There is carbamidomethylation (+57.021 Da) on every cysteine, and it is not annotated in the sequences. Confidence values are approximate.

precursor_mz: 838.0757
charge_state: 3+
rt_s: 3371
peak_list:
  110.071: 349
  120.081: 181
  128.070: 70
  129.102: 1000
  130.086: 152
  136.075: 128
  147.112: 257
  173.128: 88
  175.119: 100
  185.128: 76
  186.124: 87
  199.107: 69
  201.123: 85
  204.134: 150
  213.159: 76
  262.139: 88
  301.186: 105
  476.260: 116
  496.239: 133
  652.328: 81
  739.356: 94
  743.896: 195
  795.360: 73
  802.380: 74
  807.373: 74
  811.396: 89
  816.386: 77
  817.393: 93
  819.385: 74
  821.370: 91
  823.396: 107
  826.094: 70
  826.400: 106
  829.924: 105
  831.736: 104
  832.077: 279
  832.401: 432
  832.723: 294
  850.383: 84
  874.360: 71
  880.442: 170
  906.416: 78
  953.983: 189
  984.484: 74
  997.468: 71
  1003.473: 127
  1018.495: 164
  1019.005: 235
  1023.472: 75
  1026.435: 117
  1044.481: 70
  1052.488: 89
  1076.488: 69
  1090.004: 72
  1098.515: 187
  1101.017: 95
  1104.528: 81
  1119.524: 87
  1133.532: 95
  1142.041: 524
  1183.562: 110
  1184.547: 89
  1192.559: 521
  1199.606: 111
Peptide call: KTSCEFTGDILRTPVSEDMLGR, 99%
Modified residues: only the fixed ones
Elemental formula: C105H174N30O37S2
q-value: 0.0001
Order taken from the database: G8-D9, I10-R12, S16-D18, M19-G21
Peak annotations:
ion	m/z
y1+ +R	175.119
y4+ +MLG	476.260
y7+ +SED	807.373
y8+ +V	906.416
y9+ +P	1003.473
y10+ +T	1104.528
y13++ +ILR	743.896
y15++ +GD	829.924
y16++ +T	880.442
y17++ +F	953.983
y18++ +E	1018.495
y19++ +C	1098.515
y20++ +S	1142.041
y21++ +T	1192.559
b9+	1026.435
y19-NH3++	1090.004
y20-NH3++	1133.532
y21-H2O++	1183.562
precursor-H2O+++	832.077
precursor-NH3+++	832.401
internal-TP	199.107
imm(F)	120.081
y18++ M+1	1019.005

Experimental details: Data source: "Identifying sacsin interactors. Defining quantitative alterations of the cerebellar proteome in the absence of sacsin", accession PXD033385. Species listed for the study: Homo sapiens and Mus musculus. Conditions of this sample: strain: C57BL/6; material: cerebellum; genotype: wild type; extract: whole tissue lysate (8 M urea); method: Orbitrap Exploris 480. The digesting enzyme was trypsin. Dissociation method: HCD.